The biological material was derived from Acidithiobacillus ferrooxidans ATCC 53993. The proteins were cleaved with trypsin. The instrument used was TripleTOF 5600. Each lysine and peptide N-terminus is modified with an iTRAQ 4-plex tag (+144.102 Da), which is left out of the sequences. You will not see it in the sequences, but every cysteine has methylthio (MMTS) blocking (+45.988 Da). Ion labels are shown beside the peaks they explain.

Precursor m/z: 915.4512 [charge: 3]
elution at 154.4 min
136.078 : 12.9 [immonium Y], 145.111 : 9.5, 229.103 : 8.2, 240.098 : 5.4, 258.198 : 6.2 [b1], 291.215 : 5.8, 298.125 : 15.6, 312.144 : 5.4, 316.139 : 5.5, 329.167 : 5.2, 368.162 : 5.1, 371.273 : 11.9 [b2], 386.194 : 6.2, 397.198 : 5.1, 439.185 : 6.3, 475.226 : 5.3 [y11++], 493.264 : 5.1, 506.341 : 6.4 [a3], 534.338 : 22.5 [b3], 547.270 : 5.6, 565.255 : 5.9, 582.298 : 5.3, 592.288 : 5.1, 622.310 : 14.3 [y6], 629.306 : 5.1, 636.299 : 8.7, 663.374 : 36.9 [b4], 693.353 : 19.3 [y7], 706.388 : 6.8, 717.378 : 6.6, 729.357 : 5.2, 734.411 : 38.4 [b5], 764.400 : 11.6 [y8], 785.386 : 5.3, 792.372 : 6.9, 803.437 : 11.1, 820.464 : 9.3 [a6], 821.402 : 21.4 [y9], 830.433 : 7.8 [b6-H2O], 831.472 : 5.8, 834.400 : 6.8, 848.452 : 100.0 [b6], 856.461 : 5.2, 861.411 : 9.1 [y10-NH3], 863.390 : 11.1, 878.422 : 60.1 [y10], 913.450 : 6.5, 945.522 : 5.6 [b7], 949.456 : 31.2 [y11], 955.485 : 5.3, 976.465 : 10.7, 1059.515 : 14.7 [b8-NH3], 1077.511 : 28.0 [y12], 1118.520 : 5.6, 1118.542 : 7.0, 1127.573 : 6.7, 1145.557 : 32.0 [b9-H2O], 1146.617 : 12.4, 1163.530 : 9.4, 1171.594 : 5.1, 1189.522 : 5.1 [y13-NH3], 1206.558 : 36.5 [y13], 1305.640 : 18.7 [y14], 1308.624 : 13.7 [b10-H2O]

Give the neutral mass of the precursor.
Evaluating 3 × (m/z − 1.00728) gives 2743.332 Da.

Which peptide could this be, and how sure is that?
1. LLYEANPMSYLVEQAGGAASTGTTR (very strong, 99%)

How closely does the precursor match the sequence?
We calculate m/z 915.4609, so the error is -10.6 ppm.

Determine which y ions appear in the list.
y6, y7, y8, y9, y10, y11, y12, y13 and y14.

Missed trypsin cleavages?
No missed cleavages.